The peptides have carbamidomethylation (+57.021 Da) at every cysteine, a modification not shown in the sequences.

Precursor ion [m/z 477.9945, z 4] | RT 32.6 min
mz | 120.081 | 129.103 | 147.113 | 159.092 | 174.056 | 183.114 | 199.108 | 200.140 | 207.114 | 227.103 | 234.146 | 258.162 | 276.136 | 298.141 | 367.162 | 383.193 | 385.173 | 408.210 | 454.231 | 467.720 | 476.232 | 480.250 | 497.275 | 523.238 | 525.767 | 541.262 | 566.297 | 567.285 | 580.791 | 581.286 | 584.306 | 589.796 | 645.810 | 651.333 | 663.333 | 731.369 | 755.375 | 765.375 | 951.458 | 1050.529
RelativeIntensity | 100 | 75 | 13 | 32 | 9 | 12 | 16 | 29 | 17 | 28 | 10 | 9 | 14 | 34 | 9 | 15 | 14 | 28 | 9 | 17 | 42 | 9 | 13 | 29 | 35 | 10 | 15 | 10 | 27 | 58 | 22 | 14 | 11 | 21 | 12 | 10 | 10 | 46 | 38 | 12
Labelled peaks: 120.08 is F immonium, 129.10 is y(1)-H2O, 581.29 is y(10)-NH3++, 765.38 is y(7), 476.23 is y(8)++, 951.46 is y(8), 525.77 is y(9)++, 298.14 is PEA internal, 159.09 is W immonium, 200.14 is b(2), 523.24 is y(5), 227.10 is PE internal, 408.21 is y(4), 580.79 is y(10)-H2O++, 584.31 is b(6), 651.33 is y(6), 467.72 is y(8)-NH3++, 199.11 is PE-CO internal, 383.19 is y(7)++, 566.30 is b(6)-H2O, 276.14 is FQ internal, 385.17 is PEAS internal, 589.80 is y(10)++, 147.11 is y(1), 497.28 is b(5), 663.33 is y(11)++, 183.11 is b(2)-NH3, 1050.53 is y(9), 731.37 is b(7), 567.29 is b(6)-NH3, 234.15 is y(2), 480.25 is b(5)-NH3
Potential peptides:
#1 AKPEASFQVWNKDSSSK 99%
Modifications: none; Molecular formula: C84H129N23O28; Monoisotopic mass: 1907.9377 Da; Precursor mass error: +5.8 ppm; Explained intensity: 91%; Protein's organism: Homo sapiens; Stretches of unproven order: A1-K2, P3-A5

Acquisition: Taxonomy: Homo sapiens. The proteins were cleaved with trypsin. How were the ions fragmented? By HCD.